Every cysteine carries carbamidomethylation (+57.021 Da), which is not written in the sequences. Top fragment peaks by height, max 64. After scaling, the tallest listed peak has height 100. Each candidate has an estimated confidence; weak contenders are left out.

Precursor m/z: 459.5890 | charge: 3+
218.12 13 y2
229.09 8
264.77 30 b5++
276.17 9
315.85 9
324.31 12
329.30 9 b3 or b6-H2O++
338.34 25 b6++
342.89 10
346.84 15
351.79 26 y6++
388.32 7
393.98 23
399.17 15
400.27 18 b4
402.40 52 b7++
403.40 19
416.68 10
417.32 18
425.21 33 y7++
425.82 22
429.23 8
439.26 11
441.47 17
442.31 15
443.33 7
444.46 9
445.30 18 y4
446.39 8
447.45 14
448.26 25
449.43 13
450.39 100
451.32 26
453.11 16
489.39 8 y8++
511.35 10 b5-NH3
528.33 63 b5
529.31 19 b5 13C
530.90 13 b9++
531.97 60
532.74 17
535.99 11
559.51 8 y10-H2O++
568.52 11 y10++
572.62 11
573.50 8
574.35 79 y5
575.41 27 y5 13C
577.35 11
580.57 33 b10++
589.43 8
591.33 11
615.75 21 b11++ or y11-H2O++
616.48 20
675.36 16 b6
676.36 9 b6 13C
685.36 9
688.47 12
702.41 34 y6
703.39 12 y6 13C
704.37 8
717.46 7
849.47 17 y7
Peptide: KLSAQFQEQVAK [99%]
PTMs: none; Molecular formula: C61H101N17O19; Theoretical neutral mass: 1375.7460 Da; Error: -0.6 ppm; Bonds covered: 8 of 11; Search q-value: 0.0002; Protein: Proton pump-interactor 1 (CHLRE_03g194350v5, A0A2K3DYI3); Location: 82-93; Species: Chlamydomonas reinhardtii; Observed mass: 1375.745 Da

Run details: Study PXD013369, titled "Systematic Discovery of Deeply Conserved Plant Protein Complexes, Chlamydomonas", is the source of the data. Source organism: Chlamydomonas reinhardtii. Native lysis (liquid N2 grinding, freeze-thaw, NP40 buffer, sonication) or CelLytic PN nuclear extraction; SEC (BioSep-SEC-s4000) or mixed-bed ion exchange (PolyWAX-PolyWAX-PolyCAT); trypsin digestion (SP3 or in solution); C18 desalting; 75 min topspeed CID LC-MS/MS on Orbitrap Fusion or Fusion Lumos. The sample: run type: fraction series; strain: UTEX 2337 (cell wall-less); material: whole cells; extract: nuclear extract (CelLytic PN kit); method: size exclusion fractionation (BioSep-SEC-s4000), Orbitrap Fusion; fraction: 27. The protease used was trypsin. Fragment masses are of low resolution, good to about 0.5 m/z.